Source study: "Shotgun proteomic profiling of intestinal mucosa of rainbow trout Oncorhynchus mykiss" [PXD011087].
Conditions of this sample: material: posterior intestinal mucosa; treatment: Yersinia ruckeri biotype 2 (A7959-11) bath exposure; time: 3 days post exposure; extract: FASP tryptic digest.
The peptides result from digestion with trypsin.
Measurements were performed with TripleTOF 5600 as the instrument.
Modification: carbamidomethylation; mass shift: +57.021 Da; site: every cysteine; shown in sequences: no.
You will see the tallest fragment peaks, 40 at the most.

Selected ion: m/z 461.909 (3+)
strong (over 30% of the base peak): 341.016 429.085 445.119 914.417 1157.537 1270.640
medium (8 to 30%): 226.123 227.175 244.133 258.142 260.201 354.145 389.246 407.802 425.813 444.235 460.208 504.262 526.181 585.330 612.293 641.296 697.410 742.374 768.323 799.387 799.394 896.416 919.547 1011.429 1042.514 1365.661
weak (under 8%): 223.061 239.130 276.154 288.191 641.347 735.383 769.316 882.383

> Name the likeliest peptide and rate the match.
- LIDKDGTHDLEK	confident, 99%

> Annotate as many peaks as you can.
227.18 b2
258.14 y2-H2O
276.15 y2
389.25 y3
504.26 y4
585.33 b5
742.37 y6
799.39 y7
896.42 y8-H2O
914.42 y8
1042.51 y9
1157.54 y10
1270.64 y11